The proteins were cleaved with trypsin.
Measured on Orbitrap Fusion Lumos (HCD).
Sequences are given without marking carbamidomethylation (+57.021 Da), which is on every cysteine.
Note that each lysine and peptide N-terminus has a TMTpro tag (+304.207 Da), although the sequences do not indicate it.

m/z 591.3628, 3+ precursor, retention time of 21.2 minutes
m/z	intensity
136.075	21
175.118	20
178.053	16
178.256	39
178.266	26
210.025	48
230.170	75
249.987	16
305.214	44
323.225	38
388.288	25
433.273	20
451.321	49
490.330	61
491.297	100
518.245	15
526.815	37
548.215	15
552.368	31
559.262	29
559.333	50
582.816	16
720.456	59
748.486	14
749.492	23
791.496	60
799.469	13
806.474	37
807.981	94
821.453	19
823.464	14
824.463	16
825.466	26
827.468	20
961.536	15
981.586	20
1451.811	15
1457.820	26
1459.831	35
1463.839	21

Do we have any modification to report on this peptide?
No, nothing to report.

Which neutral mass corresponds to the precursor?
Evaluating 3 × (m/z − 1.00728) gives 1771.067 Da.

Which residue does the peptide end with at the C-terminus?
K = lysine.

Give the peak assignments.
305.214 whole tag | 451.321 y1 | 491.297 b3²⁺ | 526.815 b4²⁺ | 552.368 y2 | 720.456 y4 | 791.496 y5 | 981.586 b3

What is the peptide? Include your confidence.
- KEDAPATK (0.95)

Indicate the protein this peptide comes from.
Nuclear pore complex protein Nup153 (Nup153, E9Q3G8), residues 1061 to 1068.

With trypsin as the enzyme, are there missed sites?
The count is 1, after K1.